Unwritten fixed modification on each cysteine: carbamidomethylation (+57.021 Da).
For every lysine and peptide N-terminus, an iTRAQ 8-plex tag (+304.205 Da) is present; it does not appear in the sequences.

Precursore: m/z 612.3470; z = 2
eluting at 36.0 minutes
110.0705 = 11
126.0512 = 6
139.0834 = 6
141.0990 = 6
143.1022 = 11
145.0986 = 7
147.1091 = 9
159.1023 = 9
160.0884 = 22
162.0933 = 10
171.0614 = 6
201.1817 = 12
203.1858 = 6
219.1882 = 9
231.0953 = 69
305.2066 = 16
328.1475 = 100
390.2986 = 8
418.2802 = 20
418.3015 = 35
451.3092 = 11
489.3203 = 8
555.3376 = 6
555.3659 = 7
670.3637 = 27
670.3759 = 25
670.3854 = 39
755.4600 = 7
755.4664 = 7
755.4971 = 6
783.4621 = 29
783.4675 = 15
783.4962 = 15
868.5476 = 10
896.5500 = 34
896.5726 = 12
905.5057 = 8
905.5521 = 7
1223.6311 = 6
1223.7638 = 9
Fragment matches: y2+ +PD at 231.0953 | y3+ +P at 328.1475 | b1+ +L at 418.3015 | b2+ +H at 555.3659 | b3+ +D at 670.3854 | b4+ +L at 783.4675 | b5+ +L at 896.5500 | a1+ at 390.2986 | immonium H at 110.0705
Proposed peptide: LHDLLPPD
Estimated confidence: 0.99
PTMs: only the fixed ones | Molecular formula: C49[13C]7H90N13[15N]O16 | Calculated mass: 1222.6864 Da | Matched intensity: 48% | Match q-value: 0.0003 | Observed mass: 1222.679 Da | Order not fixed by the main ion series: P7-D8

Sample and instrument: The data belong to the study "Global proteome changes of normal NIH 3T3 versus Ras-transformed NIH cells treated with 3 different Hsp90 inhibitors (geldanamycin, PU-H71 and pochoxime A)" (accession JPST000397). In terms of species, the sample is from Mus musculus. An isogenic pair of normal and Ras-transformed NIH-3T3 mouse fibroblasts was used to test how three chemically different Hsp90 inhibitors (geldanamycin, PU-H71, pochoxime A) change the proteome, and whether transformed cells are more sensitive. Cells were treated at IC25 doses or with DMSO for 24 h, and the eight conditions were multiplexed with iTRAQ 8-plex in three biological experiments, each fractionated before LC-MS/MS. Cell pellets after 24 h inhibitor or DMSO treatment; tryptic digestion, iTRAQ 8-plex labelling, peptide fractionation, LC-MS/MS on TripleTOF 5600, quantification with ProteinPilot. Sample conditions: material: cultured fibroblast cells; time: 24 h treatment; medium: DMEM with 10% fetal bovine serum; mixed in run: normal NIH-3T3 and Ras-transformed NIH-3T3 cells treated with vehicle (DMSO), geldanamycin, PU-H71 or pochoxime A. Enzymatic digestion was performed using trypsin. Run on TripleTOF 5600.